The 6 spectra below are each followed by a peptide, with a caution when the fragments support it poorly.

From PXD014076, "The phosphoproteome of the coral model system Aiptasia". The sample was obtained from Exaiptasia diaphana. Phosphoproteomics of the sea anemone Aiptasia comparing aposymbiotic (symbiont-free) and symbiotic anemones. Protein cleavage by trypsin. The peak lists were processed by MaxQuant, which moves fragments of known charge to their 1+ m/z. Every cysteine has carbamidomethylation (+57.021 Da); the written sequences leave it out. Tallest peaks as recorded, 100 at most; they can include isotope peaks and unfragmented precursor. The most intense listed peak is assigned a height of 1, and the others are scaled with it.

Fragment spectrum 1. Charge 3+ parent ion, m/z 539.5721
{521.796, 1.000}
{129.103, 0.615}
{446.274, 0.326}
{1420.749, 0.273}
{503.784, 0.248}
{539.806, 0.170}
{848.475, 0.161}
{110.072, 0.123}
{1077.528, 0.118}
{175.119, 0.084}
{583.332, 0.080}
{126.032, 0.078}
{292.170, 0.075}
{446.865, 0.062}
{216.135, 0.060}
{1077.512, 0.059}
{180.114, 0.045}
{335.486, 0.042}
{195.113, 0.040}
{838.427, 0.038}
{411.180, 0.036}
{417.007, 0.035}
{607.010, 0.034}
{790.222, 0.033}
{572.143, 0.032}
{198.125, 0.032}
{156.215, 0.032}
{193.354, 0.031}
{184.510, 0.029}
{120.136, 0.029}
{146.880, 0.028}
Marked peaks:
m/z 175.12: y1 +R
m/z 446.27: y4 +GTL
m/z 583.33: y5 +H
m/z 292.17: y5^2+
m/z 216.14: b2 +KS
m/z 848.48: y8-98
m/z 198.13: b2-18
m/z 110.07: imm(H)
Candidate: KSKS(+79.97)CPS(+79.97)VHGTLR (medium); KS(+79.97)KSCPS(+79.97)VHGTLR (very low)

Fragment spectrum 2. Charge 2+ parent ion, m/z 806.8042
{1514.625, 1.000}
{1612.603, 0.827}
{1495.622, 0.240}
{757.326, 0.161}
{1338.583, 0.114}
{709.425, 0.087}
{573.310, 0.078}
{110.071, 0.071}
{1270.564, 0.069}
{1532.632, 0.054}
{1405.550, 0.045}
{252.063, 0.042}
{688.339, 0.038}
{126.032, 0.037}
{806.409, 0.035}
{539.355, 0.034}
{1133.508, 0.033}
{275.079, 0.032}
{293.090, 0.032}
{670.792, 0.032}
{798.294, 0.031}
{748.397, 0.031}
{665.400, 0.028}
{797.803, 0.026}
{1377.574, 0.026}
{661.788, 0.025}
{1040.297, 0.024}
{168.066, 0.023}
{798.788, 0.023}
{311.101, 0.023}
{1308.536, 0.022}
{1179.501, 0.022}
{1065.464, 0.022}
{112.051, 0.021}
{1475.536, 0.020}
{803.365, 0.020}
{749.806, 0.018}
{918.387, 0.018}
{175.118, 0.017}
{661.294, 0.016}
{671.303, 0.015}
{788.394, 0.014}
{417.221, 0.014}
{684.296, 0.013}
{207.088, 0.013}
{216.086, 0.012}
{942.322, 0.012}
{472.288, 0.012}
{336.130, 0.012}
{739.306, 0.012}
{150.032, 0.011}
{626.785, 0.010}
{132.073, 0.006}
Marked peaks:
m/z 175.12: y1 +R
m/z 417.22: y3 +NQ
m/z 573.31: y5 +GV
m/z 688.34: y6 +D
m/z 803.37: y7 +D
m/z 918.39: y8 +D
m/z 1065.46: y9 +F
m/z 1179.50: y10 +N
m/z 1308.54: y11 +E
m/z 1475.54: y12 +S(+79.97)
m/z 1040.30: b8
m/z 671.30: y6-17
m/z 1377.57: y12-98
m/z 207.09: b2-98
m/z 336.13: b3-98
m/z 942.32: b8-98
m/z 797.80: prec-18^2+
m/z 798.29: prec-17^2+
m/z 1612.60: prec
m/z 110.07: imm(H)
Candidate: HS(+79.97)ENFDDDGVNQR (fairly high)
Modifications: phosphorylation on S2; Precursor mass error: -0.8 ppm

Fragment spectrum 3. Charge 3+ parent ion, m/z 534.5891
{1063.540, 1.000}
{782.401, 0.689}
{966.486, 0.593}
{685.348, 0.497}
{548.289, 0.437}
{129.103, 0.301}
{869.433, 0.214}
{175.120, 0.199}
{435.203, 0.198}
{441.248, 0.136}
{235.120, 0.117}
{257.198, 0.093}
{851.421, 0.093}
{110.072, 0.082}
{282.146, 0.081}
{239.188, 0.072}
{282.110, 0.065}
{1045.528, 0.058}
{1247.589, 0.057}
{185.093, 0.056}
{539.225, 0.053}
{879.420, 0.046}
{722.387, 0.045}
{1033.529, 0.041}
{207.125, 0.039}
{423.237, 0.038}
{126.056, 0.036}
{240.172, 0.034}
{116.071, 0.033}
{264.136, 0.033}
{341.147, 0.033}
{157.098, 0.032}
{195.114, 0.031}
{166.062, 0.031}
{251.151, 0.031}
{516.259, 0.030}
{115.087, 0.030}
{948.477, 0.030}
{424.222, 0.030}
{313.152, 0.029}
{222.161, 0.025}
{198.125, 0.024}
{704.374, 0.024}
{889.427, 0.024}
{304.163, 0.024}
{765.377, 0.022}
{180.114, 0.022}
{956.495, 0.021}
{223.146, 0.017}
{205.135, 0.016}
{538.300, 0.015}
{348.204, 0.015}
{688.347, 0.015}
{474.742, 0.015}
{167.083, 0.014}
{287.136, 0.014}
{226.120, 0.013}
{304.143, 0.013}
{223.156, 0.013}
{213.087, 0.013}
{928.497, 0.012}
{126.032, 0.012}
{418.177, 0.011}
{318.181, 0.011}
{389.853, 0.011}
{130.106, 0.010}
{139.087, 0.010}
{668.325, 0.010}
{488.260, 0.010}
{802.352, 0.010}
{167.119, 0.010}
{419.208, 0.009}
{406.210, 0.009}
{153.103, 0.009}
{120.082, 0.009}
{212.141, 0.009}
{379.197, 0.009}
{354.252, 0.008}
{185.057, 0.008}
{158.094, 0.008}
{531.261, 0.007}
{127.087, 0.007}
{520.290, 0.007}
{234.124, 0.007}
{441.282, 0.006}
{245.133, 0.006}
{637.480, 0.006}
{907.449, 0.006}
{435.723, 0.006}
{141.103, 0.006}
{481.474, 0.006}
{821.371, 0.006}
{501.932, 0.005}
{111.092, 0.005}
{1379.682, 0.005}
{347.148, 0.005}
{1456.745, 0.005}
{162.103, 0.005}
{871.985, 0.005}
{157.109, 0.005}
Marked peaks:
m/z 175.12: y1 +R
m/z 304.16: y2 +E
m/z 435.20: y3 +M
m/z 548.29: y4 +I
m/z 685.35: y5 +H
m/z 782.40: y6 +P
m/z 869.43: y7 +S
m/z 966.49: y8 +P
m/z 1063.54: y9 +P
m/z 257.20: b2 +KK
m/z 129.10: b2^2+
m/z 539.23: b4 +S(+79.97)D
m/z 157.11: y1-18
m/z 158.09: y1-17
m/z 287.14: y2-17
m/z 418.18: y3-17
m/z 531.26: y4-17
m/z 668.33: y5-17
m/z 765.38: y6-17
m/z 851.42: y7-18
m/z 948.48: y8-18
m/z 474.74: y8-18^2+
m/z 1045.53: y9-18
m/z 1247.59: y11-98
m/z 688.35: y12-98^2+
m/z 239.19: b2-18
m/z 240.17: b2-17
m/z 441.25: b4-98
m/z 538.30: b5-98
m/z 318.18: b6-98^2+
m/z 722.39: b7-98
m/z 802.35: b7-18
m/z 956.50: b9-98
m/z 501.93: prec-98^3+
m/z 157.10: internal PS-28
m/z 167.08: internal PS-18
m/z 167.12: internal PP-28
m/z 185.09: internal PS
m/z 195.11: internal PP
m/z 207.13: internal PH-28
m/z 213.09: internal DP
m/z 223.16: internal HI-28
m/z 235.12: internal PH
m/z 245.13: internal IM
m/z 251.15: internal HI
m/z 264.14: internal PPS-18
m/z 282.15: internal PPS
m/z 348.20: internal PHI
m/z 379.20: internal PPSP
m/z 419.21: internal PSPH
m/z 516.26: internal PPSPH
m/z 110.07: imm(H)
Candidate: KKS(+79.97)DPPSPHIMER (high)
Modifications: phosphorylation on S3; Precursor mass error: +1.4 ppm

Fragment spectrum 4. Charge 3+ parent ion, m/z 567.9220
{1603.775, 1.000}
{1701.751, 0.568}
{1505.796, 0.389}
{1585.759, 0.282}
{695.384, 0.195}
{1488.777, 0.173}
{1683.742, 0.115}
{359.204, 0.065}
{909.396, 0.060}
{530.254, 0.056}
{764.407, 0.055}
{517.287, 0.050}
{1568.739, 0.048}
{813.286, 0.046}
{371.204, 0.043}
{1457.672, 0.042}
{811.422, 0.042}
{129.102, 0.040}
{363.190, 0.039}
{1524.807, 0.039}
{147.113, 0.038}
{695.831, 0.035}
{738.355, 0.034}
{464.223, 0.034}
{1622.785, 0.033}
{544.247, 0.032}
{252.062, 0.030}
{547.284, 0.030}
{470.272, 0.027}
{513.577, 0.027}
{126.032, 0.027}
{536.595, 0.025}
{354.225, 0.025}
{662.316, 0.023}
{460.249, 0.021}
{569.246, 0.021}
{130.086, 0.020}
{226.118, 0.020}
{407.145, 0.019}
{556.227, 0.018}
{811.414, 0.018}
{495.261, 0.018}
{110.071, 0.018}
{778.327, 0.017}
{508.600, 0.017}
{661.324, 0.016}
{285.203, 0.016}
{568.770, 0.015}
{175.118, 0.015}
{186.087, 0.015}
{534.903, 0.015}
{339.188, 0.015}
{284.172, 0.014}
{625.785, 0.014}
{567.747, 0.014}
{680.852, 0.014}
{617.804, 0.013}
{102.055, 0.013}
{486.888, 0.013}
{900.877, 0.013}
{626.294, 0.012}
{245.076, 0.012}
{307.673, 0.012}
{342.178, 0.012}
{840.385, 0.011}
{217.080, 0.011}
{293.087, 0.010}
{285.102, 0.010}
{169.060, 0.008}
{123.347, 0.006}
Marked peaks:
m/z 147.11: y1 +K
m/z 284.17: y2 +H
m/z 371.20: y3 +S
m/z 470.27: y4 +V
m/z 695.38: y6 +PQ
m/z 544.25: y9^2+ +PQS(+79.97)
m/z 625.79: y10^2+ +Y
m/z 285.20: b2 +RK
m/z 840.39: b6
m/z 778.33: b12^2+
m/z 129.10: y1-18
m/z 130.09: y1-17
m/z 339.19: y6-18^2+
m/z 764.41: y7-98
m/z 495.26: y9-98^2+
m/z 354.23: b3-98
m/z 517.29: b4-98
m/z 307.67: b5-98^2+
m/z 909.40: b7-98
m/z 1457.67: b12-98
m/z 1701.75: prec
m/z 110.07: imm(H)
Candidate: RKS(+79.97)YPQS(+79.97)PQVSHK (high)
Modifications: phosphorylation on S3 and phosphorylation on S7; Precursor mass error: +0.3 ppm

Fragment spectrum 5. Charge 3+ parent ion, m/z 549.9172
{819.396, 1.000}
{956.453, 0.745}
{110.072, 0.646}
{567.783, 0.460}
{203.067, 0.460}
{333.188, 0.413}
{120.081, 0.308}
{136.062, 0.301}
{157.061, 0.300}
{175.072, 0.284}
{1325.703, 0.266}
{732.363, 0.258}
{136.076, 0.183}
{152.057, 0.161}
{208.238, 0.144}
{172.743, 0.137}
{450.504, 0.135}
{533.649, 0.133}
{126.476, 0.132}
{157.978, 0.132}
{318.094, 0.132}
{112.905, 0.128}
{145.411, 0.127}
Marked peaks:
m/z 333.19: y3 +ASR
m/z 732.36: y7
m/z 819.40: y8 +S
m/z 956.45: y9 +H
m/z 203.07: b2 +SD
m/z 318.09: b3 +D
m/z 175.07: a2
m/z 110.07: imm(H)
m/z 120.08: imm(F)
Candidate: SDDFQVHSAVNDASR (fairly high)
Modifications: none; Precursor mass error: +0.8 ppm

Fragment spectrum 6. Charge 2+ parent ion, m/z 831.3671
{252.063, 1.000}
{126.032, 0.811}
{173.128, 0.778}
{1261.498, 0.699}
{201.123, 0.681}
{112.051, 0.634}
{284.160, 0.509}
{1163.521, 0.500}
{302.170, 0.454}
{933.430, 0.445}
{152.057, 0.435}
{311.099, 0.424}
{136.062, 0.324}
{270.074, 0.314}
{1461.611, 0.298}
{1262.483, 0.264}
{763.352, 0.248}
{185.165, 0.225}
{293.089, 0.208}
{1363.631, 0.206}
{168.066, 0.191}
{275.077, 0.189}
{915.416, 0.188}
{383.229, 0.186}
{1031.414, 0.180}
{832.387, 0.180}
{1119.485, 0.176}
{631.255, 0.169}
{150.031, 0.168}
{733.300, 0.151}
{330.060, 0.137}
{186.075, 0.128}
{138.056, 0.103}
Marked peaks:
m/z 763.35: y7
m/z 1031.41: y9 +TS(+79.97)
m/z 1261.50: y11 +TE
m/z 631.26: y11^2+
m/z 1461.61: y13 +TV
m/z 201.12: b2 +TV
m/z 302.17: b3 +T
m/z 933.43: y9-98
m/z 1163.52: y11-98
m/z 1363.63: y13-98
m/z 284.16: b3-18
m/z 383.23: b4-18
m/z 173.13: a2
Candidate: TVTVTETS(+79.97)DGDTVTR (low); TVTVTET(+79.97)SDGDTVTR (very low)